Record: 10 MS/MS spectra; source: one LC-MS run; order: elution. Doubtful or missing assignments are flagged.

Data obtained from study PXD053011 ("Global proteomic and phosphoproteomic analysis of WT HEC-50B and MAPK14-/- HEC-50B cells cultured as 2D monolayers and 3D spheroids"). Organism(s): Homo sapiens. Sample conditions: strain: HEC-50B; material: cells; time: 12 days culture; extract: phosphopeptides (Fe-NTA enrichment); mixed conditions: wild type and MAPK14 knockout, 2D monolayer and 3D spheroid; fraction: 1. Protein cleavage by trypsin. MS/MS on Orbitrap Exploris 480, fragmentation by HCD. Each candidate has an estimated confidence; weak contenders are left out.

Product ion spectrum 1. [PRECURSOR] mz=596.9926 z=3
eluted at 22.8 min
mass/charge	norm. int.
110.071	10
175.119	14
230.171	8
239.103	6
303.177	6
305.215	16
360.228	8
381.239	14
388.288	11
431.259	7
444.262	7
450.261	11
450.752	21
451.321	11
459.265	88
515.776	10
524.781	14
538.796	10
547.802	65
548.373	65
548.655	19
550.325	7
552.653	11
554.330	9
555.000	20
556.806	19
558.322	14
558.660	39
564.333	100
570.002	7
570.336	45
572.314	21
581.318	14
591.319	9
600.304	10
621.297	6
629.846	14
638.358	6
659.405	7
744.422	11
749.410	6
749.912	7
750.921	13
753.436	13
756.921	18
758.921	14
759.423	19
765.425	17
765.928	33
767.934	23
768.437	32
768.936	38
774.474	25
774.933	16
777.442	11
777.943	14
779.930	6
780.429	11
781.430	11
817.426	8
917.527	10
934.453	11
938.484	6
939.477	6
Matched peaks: 451.321 -> y1 +K(tmtpro), 548.373 -> y2 +P, 774.474 -> y4 +PE, 381.239 -> b4^2+, 621.297 -> b8^2+, 659.405 -> y3-18, 917.527 -> b6-98, 459.265 -> b6-98^2+, 572.314 -> b8-98^2+, 564.333 -> precursor-98^3+, 591.319 -> precursor-17^3+, 305.215 -> tag ion
Interpretation: (tmtpro)-RGSRSS(ph)PEPK(tmtpro) (confidence 85%)
Bonds covered: 4 of 9 | Protein: Serine/arginine repetitive matrix protein 2 (SRRM2, Q9UQ35)

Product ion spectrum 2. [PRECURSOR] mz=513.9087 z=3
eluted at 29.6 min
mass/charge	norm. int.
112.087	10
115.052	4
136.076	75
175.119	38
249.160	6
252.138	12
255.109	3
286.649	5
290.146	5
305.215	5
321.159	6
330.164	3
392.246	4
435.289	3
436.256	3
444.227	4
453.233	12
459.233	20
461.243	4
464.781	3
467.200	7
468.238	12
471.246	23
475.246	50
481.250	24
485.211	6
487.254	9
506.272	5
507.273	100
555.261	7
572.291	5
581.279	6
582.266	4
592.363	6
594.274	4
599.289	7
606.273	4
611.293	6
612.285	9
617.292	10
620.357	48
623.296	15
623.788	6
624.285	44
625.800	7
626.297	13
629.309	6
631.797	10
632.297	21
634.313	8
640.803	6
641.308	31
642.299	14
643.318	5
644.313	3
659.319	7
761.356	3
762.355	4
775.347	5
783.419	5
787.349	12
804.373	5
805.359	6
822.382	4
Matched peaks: 175.119 -> y1 +R, 290.146 -> y2 +D, 252.138 -> y4^2+ +GR, 392.246 -> b1 +(tmtpro)-S, 507.273 -> b2 +D, 620.357 -> b3 +L, 783.419 -> b4 +Y, 572.291 -> y5-98, 286.649 -> y5-98^2+, 659.319 -> y6-98, 330.164 -> y6-98^2+, 822.382 -> y7-98, 468.238 -> y8-98^2+, 634.313 -> b9-98^2+, 592.363 -> a3, 481.250 -> precursor-98^3+, 112.087 -> imm R-17, 136.076 -> imm Y, 305.215 -> tag ion
Interpretation: (tmtpro)-SDLYSS(ph)GRDR (confidence 95%)
Bonds covered: 7 of 9 | Protein: RNA-binding motif protein, X chromosome (RBMX, P38159)

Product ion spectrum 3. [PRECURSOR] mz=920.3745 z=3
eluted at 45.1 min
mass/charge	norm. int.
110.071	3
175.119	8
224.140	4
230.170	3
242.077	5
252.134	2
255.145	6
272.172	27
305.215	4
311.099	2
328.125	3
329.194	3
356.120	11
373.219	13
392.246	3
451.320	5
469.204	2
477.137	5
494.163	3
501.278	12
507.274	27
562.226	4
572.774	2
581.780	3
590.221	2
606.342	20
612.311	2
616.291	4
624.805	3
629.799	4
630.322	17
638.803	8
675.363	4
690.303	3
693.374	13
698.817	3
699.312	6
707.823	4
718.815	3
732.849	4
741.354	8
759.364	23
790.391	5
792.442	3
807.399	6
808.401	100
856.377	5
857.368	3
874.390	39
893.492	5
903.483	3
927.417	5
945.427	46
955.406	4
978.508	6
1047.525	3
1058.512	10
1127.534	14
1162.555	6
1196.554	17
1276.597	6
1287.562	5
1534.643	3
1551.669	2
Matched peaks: 175.119 -> y1 +R, 272.172 -> y2 +P, 373.219 -> y3 +T, 501.278 -> y4 +Q, 630.322 -> y5 +E, 759.364 -> y6 +E, 874.390 -> y7 +D, 945.427 -> y8 +A, 1058.512 -> y9 +L, 392.246 -> b1 +(tmtpro)-S, 507.274 -> b2 +D, 606.342 -> b3 +V, 693.374 -> b4 +S, 808.401 -> b5 +D, 978.508 -> b7 +IG, 255.145 -> y2-17, 612.311 -> y5-18, 741.354 -> y6-18, 856.377 -> y7-18, 857.368 -> y7-17, 927.417 -> y8-18, 1127.534 -> y10-98, 1287.562 -> y11-98, 675.363 -> b4-18, 790.391 -> b5-18, 903.483 -> b6-18, 1047.525 -> b8-98, 1162.555 -> b9-98, 1276.597 -> b10-98, 305.215 -> tag ion
Interpretation: (tmtpro)-SDVSDIGS(ph)DNC(cam)S(ph)LADEEQTPR (confidence 99%)
Bonds covered: 15 of 20 | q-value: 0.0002 | Protein: Brefeldin A-inhibited guanine nucleotide-exchange protein 3 (ARFGEF3, Q5TH69)

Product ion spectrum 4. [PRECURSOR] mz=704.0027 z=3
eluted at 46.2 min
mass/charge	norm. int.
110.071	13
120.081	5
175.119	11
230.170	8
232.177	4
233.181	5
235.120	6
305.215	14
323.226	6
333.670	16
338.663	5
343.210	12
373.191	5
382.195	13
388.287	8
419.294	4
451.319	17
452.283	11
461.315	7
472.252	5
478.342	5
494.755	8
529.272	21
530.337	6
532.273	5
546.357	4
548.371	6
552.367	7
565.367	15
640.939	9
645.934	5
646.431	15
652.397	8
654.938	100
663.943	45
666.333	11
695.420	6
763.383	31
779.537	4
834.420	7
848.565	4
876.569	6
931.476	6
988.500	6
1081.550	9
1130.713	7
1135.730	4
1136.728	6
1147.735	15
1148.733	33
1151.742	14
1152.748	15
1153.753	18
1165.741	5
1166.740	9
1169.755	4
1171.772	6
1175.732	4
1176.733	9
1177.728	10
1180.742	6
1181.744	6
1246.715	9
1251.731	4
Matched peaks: 175.119 -> y1 +R, 343.210 -> y3 +PA, 472.252 -> y4 +E, 529.272 -> y5 +G, 666.333 -> y6 +H, 333.670 -> y6^2+, 763.383 -> y7 +P, 382.195 -> y7^2+, 834.420 -> y8 +A, 931.476 -> y9 +P, 988.500 -> y10 +G, 494.755 -> y10^2+, 452.283 -> b1 +(tmtpro)-F, 565.367 -> b2 +L, 652.397 -> b3 +S, 373.191 -> y7-18^2+, 1081.550 -> b8-98, 110.071 -> imm H, 120.081 -> imm F, 305.215 -> tag ion
Interpretation: (tmtpro)-FLSES(ph)SSGPAPHGEPAR (confidence 45%); alternatively (tmtpro)-FLSESSS(ph)GPAPHGEPAR (confidence 25%); alternatively (tmtpro)-FLSESS(ph)SGPAPHGEPAR (confidence 20%)
The peaks do not settle the modification site.
Protein: Kinase D-interacting substrate of 220 kDa (KIDINS220, Q9ULH0)

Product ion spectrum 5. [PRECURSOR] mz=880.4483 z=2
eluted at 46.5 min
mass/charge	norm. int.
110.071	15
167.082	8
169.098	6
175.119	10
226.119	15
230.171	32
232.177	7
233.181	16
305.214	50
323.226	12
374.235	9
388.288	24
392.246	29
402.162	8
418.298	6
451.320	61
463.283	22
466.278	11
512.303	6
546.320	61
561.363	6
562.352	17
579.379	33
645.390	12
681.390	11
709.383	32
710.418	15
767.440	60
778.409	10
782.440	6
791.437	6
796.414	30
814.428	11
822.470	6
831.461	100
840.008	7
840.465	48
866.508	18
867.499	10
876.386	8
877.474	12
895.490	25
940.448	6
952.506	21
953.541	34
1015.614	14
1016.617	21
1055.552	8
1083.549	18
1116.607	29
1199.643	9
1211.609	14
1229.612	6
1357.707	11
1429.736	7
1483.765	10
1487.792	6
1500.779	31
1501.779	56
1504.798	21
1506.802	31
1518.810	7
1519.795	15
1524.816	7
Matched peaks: 451.320 -> y1 +K(tmtpro), 579.379 -> y2 +Q, 710.418 -> y3 +M, 767.440 -> y4 +G, 866.508 -> y5 +V, 953.541 -> y6 +S, 1116.607 -> y7 +Y, 392.246 -> b1 +(tmtpro)-S, 463.283 -> b2 +A, 561.363 -> y2-18, 562.352 -> y2-17, 1199.643 -> y8-98, 546.320 -> b3-98, 709.383 -> b4-98, 796.414 -> b5-98, 876.386 -> b5-18, 895.490 -> b6-98, 952.506 -> b7-98, 1083.549 -> b8-98, 1211.609 -> b9-98, 831.461 -> precursor-98^2+, 305.214 -> tag ion
Interpretation: (tmtpro)-SAT(ph)YSVGMQK(tmtpro) (confidence 99%)
Bonds covered: 9 of 9 | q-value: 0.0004

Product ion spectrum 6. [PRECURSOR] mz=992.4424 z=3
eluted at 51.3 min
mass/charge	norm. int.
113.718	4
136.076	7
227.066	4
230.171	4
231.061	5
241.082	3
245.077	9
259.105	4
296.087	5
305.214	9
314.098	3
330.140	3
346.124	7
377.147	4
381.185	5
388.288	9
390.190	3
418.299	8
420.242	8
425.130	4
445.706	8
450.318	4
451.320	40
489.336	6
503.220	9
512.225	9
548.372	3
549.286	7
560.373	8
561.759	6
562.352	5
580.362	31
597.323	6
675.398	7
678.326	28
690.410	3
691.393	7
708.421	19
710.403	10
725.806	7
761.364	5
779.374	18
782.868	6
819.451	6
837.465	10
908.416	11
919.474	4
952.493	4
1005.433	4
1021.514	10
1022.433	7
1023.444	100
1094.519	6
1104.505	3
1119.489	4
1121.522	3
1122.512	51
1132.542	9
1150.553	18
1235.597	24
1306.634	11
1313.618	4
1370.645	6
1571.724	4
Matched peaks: 451.320 -> y1 +K(tmtpro), 580.362 -> y2 +E, 708.421 -> y3 +Q, 837.465 -> y4 +E, 952.493 -> y5 +D, 1119.489 -> y6 +S(ph), 420.242 -> b1 +(tmtpro)-D, 549.286 -> b2 +E, 678.326 -> b3 +E, 779.374 -> b4 +T, 908.416 -> b5 +E, 1023.444 -> b6 +D, 1122.512 -> b7 +V, 1235.597 -> b8 +L, 1306.634 -> b9 +A, 562.352 -> y2-18, 690.410 -> y3-18, 691.393 -> y3-17, 819.451 -> y4-18, 1021.514 -> y6-98, 1150.553 -> y7-98, 1313.618 -> y8-98, 1370.645 -> y9-98, 725.806 -> y9-18^2+, 1571.724 -> y11-98, 761.364 -> b4-18, 1005.433 -> b6-18, 1104.505 -> b7-18, 1094.519 -> a7, 227.066 -> int. ED-18, 245.077 -> int. ED, 259.105 -> int. SNG, 330.140 -> int. ASNG, 346.124 -> int. TED, 136.076 -> imm Y, 305.214 -> tag ion
Interpretation: (tmtpro)-DEETEDVLASNGYES(ph)DEQEK(tmtpro) (confidence 99%)
Bonds covered: 15 of 19 | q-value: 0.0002 | Protein: Syndetin (VPS50, Q96JG6)

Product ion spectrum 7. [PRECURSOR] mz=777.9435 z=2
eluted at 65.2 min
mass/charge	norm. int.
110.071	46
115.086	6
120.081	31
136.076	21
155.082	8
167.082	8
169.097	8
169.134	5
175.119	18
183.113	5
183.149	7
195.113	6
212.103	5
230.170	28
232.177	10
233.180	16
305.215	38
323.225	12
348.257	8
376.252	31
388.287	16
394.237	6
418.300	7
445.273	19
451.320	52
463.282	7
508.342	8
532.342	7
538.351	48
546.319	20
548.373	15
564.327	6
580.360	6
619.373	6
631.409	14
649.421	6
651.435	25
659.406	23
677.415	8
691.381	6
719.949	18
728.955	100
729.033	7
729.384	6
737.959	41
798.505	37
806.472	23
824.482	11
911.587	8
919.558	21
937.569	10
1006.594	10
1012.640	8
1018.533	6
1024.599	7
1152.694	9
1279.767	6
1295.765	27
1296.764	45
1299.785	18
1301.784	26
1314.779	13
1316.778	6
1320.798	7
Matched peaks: 451.320 -> y1 +K(tmtpro), 538.351 -> y2 +S, 651.435 -> y3 +L, 798.505 -> y4 +F, 911.587 -> y5 +I, 1012.640 -> y6 +T, 376.252 -> b1 +(tmtpro)-A, 445.273 -> b2-98, 546.319 -> b3-98, 659.406 -> b4-98, 806.472 -> b5-98, 919.558 -> b6-98, 1006.594 -> b7-98, 348.257 -> a1, 728.955 -> precursor-98^2+, 120.081 -> imm F, 305.215 -> tag ion
Interpretation: (tmtpro)-AS(ph)TIFLSK(tmtpro) (confidence 65%); alternatively (tmtpro)-AST(ph)IFLSK(tmtpro) (confidence 30%)
The peaks do not settle the modification site.

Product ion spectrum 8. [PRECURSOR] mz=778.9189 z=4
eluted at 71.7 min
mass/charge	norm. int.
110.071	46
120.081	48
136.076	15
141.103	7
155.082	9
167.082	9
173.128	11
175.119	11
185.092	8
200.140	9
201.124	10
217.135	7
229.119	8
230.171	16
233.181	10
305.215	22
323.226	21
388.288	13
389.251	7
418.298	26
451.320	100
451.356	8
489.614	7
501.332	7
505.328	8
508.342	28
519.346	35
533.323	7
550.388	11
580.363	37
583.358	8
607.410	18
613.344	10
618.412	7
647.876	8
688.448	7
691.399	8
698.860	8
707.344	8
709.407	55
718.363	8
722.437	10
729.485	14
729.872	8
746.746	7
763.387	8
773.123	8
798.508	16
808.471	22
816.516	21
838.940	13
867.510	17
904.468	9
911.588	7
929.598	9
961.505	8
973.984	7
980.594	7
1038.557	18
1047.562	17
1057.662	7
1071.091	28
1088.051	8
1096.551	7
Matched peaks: 451.320 -> y1 +K(tmtpro), 580.363 -> y2 +E, 709.407 -> y3 +E, 808.471 -> y4 +V, 418.298 -> b1 +(tmtpro)-I, 519.346 -> b2 +T, 729.485 -> b4 +PL, 816.516 -> b5 +S, 929.598 -> b6 +L, 1057.662 -> b7 +Q, 1096.551 -> b17^2+, 691.399 -> y3-18, 501.332 -> b2-18, 798.508 -> b5-18, 911.588 -> b6-18, 973.984 -> b15-18^2+, 1047.562 -> b17-98^2+, 173.128 -> int. LS-28, 201.124 -> int. LS, 229.119 -> int. VE, 110.071 -> imm H, 305.215 -> tag ion
Interpretation: (tmtpro)-ITPLSLQTQGS(ph)SHETLNIVEEK(tmtpro) (confidence 30%); alternatively (tmtpro)-ITPLSLQTQGSS(ph)HETLNIVEEK(tmtpro) (confidence 30%); alternatively (tmtpro)-ITPLSLQTQGSSHET(ph)LNIVEEK(tmtpro) (confidence 25%); alternatively (tmtpro)-ITPLSLQT(ph)QGSSHETLNIVEEK(tmtpro) (confidence 15%)
The peaks do not settle the modification site.
Protein: Band 4.1-like protein 2 (EPB41L2, O43491)

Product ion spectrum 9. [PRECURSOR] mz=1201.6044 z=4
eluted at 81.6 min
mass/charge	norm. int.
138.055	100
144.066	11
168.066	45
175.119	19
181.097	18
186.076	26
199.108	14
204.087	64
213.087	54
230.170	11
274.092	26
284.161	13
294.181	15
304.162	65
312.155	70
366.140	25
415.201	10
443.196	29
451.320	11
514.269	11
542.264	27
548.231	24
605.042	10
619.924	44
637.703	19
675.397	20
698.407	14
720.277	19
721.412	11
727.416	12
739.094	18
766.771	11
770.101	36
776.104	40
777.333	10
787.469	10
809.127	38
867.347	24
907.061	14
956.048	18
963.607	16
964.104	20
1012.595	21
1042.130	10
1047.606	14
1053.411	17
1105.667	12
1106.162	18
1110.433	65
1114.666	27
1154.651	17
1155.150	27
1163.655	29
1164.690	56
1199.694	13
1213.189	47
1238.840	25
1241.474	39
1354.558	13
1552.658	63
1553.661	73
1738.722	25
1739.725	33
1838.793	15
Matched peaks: 175.119 -> y1 +R, 304.162 -> y2 +E, 548.231 -> y4 +ED, 720.277 -> y6 +GD, 867.347 -> y7 +F, 1053.411 -> y9 +GE, 1110.433 -> y10 +G, 1241.474 -> y11 +M, 1354.558 -> y12 +L, 1552.658 -> y14 +PT, 1738.722 -> y16 +GE, 956.048 -> b9^2+, 637.703 -> b9^3+, 1012.595 -> b10^2+ +L, 675.397 -> b10^3+, 1163.655 -> b13^2+ +SSQ, 776.104 -> b13^3+, 1213.189 -> b14^2+ +V, 809.127 -> b14^3+, 1238.840 -> b3-98, 619.924 -> b3-98^2+, 787.469 -> b6-18^2+, 907.061 -> b9-98^2+, 963.607 -> b10-98^2+, 1114.666 -> b13-98^2+, 1154.651 -> b13-18^2+, 1155.150 -> b13-17^2+, 181.097 -> int. PT-18, 199.108 -> int. PT, 213.087 -> int. PD, 312.155 -> int. VPD, 443.196 -> int. PDVM, 542.264 -> int. PDVMV, 964.104 -> b10-98^2+ M+1, 1553.661 -> y14 M+1, 1739.725 -> y16 M+1
Interpretation: (tmtpro)-K(tmtpro)K(tmtpro)S(ph)PASTFALSSQVPDVMVVGEPTLMGGEFGDEDER (confidence 90%)
Bonds covered: 15 of 35 | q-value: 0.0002 | Protein: LIM domain-binding protein 1 (LDB1, Q86U70)

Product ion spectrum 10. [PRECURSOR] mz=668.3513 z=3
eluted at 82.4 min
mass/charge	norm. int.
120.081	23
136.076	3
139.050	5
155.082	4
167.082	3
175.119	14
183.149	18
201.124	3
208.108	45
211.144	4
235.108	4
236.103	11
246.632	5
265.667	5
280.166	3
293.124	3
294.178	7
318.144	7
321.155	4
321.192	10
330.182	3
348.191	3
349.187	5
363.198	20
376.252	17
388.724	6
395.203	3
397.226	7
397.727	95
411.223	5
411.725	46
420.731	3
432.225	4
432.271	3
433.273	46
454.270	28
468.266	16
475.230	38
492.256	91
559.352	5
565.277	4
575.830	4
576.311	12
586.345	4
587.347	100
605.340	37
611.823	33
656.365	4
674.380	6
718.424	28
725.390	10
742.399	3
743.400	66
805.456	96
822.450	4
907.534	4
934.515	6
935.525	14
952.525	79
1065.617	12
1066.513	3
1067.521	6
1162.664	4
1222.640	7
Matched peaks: 175.119 -> y1 +R, 395.203 -> y3 +GY, 492.256 -> y4 +P, 246.632 -> y4^2+, 605.340 -> y5 +L, 718.424 -> y6 +L, 805.456 -> y7 +S, 952.525 -> y8 +F, 1065.617 -> y9 +L, 1162.664 -> y10 +P, 376.252 -> b1 +(tmtpro)-A, 433.273 -> b2 +G, 587.347 -> b4 +PG, 674.380 -> b5 +S, 321.155 -> y2-17, 475.230 -> y4-17, 934.515 -> y8-18, 656.365 -> b5-18, 743.400 -> b6-98, 559.352 -> a4, 155.082 -> int. GP, 183.149 -> int. PL-28, 201.124 -> int. SL, 211.144 -> int. PL, 235.108 -> int. FS, 318.144 -> int. PGY, 330.182 -> int. LFS-18, 348.191 -> int. LFS, 120.081 -> imm F, 136.076 -> imm Y
Interpretation: (tmtpro)-AGPGSS(ph)PLFSLLPGYR (confidence 98%)
Bonds covered: 13 of 15 | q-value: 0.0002 | Protein: Nonsense-mediated mRNA decay factor SMG9 (SMG9, Q9H0W8)